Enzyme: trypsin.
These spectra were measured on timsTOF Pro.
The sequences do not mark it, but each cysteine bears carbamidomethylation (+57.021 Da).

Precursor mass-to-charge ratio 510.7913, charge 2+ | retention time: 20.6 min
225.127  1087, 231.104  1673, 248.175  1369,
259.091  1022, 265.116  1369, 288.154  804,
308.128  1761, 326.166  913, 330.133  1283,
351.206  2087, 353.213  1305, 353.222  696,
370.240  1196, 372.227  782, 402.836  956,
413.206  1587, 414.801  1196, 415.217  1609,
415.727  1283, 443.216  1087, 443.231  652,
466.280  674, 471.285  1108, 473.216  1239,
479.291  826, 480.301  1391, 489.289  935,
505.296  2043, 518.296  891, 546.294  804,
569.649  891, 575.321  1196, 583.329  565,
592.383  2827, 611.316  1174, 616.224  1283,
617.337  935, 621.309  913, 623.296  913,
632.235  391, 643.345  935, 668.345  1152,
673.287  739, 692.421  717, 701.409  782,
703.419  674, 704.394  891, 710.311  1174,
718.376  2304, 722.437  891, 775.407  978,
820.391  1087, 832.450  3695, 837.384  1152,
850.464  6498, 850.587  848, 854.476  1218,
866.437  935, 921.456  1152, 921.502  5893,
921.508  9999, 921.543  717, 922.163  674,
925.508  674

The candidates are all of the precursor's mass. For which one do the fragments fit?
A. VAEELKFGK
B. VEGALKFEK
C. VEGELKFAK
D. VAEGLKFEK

VAEELKFGK, labeled A. The b and y ion matches total 5 for A, 1 for B, 1 for C and 2 for D.

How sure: high, 99%
Ions assigned: 351.206 y3+, 443.216 int(AEEL), 479.291 y4+, 518.296 int(ELKF), 592.383 y5+, 703.419 y6-H2O+, 704.394 y6-NH3+, 832.450 y7-H2O+, 850.464 y7+, 921.502 y8+